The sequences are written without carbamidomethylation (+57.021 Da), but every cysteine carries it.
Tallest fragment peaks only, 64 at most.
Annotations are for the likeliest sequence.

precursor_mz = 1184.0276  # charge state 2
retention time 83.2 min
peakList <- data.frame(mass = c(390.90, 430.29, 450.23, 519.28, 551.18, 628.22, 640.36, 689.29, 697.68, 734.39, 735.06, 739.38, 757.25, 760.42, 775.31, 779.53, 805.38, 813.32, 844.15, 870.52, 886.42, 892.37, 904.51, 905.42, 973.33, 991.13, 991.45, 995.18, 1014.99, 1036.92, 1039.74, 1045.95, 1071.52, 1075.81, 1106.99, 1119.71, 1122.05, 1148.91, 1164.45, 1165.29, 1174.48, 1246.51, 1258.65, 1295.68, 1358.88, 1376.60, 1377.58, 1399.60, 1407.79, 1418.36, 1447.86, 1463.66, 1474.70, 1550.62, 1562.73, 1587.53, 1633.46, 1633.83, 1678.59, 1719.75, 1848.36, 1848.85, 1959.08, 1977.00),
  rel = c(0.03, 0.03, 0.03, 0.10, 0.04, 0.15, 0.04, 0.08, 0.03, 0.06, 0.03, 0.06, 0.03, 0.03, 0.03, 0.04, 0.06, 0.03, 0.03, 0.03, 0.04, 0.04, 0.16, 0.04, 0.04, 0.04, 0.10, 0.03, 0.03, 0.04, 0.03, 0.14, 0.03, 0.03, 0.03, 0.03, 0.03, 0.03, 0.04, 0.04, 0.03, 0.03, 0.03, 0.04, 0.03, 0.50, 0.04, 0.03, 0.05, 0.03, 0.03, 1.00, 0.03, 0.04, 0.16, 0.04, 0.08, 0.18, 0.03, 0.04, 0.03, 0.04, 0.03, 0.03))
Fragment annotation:
519.28 y5
689.29 y7 +AV
640.36 y12^2
1376.60 y13 +P
1463.66 y14 +S
1562.73 y15 +V
1633.83 y16 +A
1045.95 y20^2
734.39 b6
805.38 b7 +A
904.51 b8 +V
991.45 b9 +S
1678.59 b15
1848.85 b17 +AV
886.42 b8-H2O
1071.52 b10-NH3
905.42 b8 M+1
1377.58 y13 M+1
Call: FEPTCVAVSPDDTCVAVGATDR - 90%
Modifications: only the fixed ones
Molecular formula: C98H155N27O37S2
Monoisotopic mass: 2366.0519 Da
Error: -4.7 ppm
Explained intensity: 62%
Bonds covered: 8 of 21
From protein: Intraflagellar transport protein 122 homolog (AB1Y20_010272, A0AB34K4D8)
Position in protein: 454-475
Species: Prymnesium parvum
Residues the ladder does not order: F1-E2, P3-V6, D11-V15, A16-V17, G18-R22

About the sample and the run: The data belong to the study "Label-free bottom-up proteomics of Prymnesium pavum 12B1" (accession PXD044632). Sample origin: Prymnesium parvum. Experimental condition: strain: 12B1; material: lyophilized cell pellet; extract: tryptic peptides (urea/SDS lysate). Proteins were cut into peptides with trypsin. The peptide ions were fragmented by CID; the mass spectrometer was Orbitrap Fusion. MS2 resolution: low (0.5 m/z tolerance).